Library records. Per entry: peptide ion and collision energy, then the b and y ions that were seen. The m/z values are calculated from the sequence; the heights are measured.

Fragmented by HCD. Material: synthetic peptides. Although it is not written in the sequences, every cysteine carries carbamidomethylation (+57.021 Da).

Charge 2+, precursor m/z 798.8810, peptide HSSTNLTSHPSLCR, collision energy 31
225.098, 100 b2
632.318, 87 y5
957.457, 66 y8
1372.664, 56 y12
856.409, 46 y7
769.377, 38 y6
730.352, 37 y13++
965.444, 30 b9
175.119, 25 y1
1070.541, 21 y9
640.305, 20 b6
686.836, 11 y12++
1184.584, 9 y10
413.178, 7 b4
527.221, 7 b5
643.320, 7 y11++
828.385, 7 b8
1285.632, 7 y11
1459.696, 7 y13
335.150, 6 y2
448.234, 6 y3

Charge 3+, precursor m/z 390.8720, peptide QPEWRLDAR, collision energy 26
246.156, 100 y2
408.727, 98 y6++
473.249, 51 y7++
315.688, 34 y5++
181.095, 25 y3++
361.183, 13 y3
474.267, 13 y4
521.775, 11 y8++
175.119, 8 y1
498.749, 6 b8++

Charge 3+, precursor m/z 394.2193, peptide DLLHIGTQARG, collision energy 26
476.770, 100 y9++
702.389, 68 y7
420.228, 67 y8++
589.305, 59 y6
303.178, 39 y3
431.236, 33 y4
229.118, 22 b2
532.284, 10 y5
479.261, 8 b4
533.312, 7 y10++
649.367, 6 b6
216.122, 2 y4++
232.140, 2 y2
266.646, 2 y5++
351.698, 2 y7++
375.711, 2 b7++
592.345, 2 b5
750.414, 2 b7
839.448, 2 y8
325.187, 1 b6++

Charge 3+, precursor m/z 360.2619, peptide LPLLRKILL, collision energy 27
483.347, 100 y8++
417.800, 32 b7++
434.821, 11 y7++
721.508, 10 b6
755.550, 10 y6
245.186, 8 y2
361.258, 8 b6++
868.634, 6 y7
211.144, 5 b2
132.102, 4 y1
474.342, 4 b8++
834.592, 3 b7
378.279, 2 y6++
642.466, 2 y5

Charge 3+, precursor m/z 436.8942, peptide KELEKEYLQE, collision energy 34
148.060, 100 y1
460.740, 21 b7++
371.229, 16 b3
500.271, 14 b4
258.145, 12 b2
517.282, 11 b8++
405.206, 7 y6++
628.366, 7 b5
757.409, 5 b6
379.208, 4 b6++
920.472, 3 b7
276.119, 2 y2
581.311, 2 b9++

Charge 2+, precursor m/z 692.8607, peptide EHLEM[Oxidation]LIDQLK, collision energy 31
267.109, 100 b2
1118.613, 45 y9
380.193, 44 b3
503.282, 39 y4
1005.529, 36 y8
628.339, 25 y10++
147.113, 24 y1
388.255, 20 y3
616.366, 20 y5
729.451, 20 y6
260.197, 19 y2
876.486, 18 y7
769.355, 15 b6
509.235, 10 b4
997.466, 10 b8
882.439, 9 b7
1125.525, 9 b9
656.271, 8 b5
385.181, 3 b6++
441.723, 2 b7++
499.237, 2 b8++
1238.609, 2 b10

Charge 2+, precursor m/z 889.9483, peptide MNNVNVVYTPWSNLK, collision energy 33
744.404, 100 y6
360.134, 77 b3
246.091, 72 b2
1107.583, 51 y9
1008.515, 45 y8
845.452, 34 y7
1320.695, 31 y11
461.272, 27 y4
459.202, 24 b4
672.313, 15 b6
1206.652, 15 y10
374.240, 11 y3
573.245, 11 b5
147.113, 5 y1
647.351, 5 y5
260.197, 4 y2
1419.763, 4 y12
771.382, 3 b7
934.445, 1 b8
1533.806, 1 y13

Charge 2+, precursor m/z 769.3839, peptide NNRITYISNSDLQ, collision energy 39
147.076, 100 y1
1278.607, 61 b11
229.093, 57 b2
762.389, 46 b6
385.194, 39 b3
260.160, 31 y2
875.473, 25 b7
599.326, 18 b5
582.294, 11 b10++
962.505, 10 b8
498.278, 7 b4
1076.548, 5 b9
438.240, 2 b7++
1309.675, 2 y11

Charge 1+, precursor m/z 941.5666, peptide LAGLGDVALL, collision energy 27
697.388, 100 b8
626.351, 60 b7
810.472, 47 b9
527.282, 33 b6
757.445, 12 y8
242.150, 10 b3
355.234, 10 b4
412.255, 7 b5
185.128, 4 b2
828.483, 4 y9
245.186, 2 y2
316.223, 2 y3
587.340, 2 y6
700.424, 2 y7
415.292, 1 y4